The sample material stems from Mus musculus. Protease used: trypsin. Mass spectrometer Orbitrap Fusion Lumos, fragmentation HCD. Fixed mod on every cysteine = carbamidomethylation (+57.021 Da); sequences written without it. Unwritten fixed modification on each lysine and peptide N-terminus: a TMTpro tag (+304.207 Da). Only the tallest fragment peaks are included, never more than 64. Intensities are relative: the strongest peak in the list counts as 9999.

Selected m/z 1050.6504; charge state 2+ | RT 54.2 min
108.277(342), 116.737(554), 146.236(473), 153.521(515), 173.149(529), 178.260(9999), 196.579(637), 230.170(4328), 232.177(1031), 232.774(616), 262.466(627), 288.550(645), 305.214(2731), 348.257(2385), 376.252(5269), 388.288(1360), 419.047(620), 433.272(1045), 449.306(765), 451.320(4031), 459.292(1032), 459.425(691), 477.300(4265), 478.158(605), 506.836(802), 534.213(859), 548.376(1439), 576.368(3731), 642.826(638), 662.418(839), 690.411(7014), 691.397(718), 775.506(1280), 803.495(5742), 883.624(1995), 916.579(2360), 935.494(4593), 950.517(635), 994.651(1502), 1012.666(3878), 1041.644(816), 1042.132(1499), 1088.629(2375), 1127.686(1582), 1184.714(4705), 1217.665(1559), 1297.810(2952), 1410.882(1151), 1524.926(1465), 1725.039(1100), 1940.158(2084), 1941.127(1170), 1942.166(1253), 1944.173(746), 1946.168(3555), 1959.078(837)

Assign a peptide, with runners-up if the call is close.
{"ATVNLLGDEKK": "99%"}

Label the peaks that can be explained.
ion	m/z
whole tag	305.214
a1+	348.257
b1+	376.252
a2+	449.306
y1+	451.320
b2-H2O+	459.292
b2+	477.300
a3+	548.376
b3+	576.368
a4+	662.418
b4+	690.411
a5+	775.506
b5+	803.495
y2+	883.624
b6+	916.579
y3-H2O+	994.651
y3+	1012.666
precursor-H2O++	1041.644
precursor-NH3++	1042.132
b8+	1088.629
y4+	1127.686
y5+	1184.714
b9+	1217.665
y7+	1410.882
y8+	1524.926
y10+	1725.039

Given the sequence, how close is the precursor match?
Error +4.3 ppm vs. calculated m/z 1050.6459.

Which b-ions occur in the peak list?
b1, b2, b3, b4, b5, b6, b8 and b9.